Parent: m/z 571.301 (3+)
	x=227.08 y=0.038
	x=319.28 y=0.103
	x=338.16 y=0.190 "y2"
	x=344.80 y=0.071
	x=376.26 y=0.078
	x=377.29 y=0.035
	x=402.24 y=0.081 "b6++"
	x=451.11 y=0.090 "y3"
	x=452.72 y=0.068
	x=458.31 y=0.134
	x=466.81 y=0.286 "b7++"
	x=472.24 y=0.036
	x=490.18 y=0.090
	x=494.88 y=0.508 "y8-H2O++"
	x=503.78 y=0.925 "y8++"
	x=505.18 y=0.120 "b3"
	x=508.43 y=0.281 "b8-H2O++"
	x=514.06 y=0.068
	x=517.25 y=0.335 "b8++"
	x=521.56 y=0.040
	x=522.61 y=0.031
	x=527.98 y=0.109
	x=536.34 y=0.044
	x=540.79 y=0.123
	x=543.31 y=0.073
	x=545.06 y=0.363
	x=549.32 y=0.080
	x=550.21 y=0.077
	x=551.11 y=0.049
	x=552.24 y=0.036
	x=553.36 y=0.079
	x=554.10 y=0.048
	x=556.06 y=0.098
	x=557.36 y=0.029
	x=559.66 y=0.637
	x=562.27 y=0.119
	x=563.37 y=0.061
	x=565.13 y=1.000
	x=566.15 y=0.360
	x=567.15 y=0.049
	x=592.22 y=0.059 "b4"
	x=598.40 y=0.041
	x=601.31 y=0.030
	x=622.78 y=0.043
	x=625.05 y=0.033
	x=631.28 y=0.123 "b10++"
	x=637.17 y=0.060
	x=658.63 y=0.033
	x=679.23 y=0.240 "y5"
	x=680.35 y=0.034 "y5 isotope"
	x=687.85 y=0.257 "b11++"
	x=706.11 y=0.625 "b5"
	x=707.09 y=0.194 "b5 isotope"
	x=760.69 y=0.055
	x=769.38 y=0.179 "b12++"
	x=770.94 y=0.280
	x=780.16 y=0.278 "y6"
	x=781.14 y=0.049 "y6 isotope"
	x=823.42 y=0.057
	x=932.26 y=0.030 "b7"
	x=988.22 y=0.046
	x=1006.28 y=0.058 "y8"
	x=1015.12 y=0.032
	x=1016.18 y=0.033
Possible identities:
  (+229.16)-GAFSNPETLDLYR	very strong, 99%
PTMs: a TMT 6/10/11-plex tag on the N-terminus; Elemental formula: C74[13C]4H119N18[15N]O24; Matched intensity: 50%; Bond coverage: 9 of 12; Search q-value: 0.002; From protein: Acetoacetyl-CoA synthetase (Aacs, Q9D2R0); Precursor neutral mass: 1710.881 Da

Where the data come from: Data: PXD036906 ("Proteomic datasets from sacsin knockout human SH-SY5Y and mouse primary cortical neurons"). Species sampled: Mus musculus. The proteins were cleaved with trypsin. The fragmentation method was CID. Expect fragment mass errors of up to 0.5 m/z.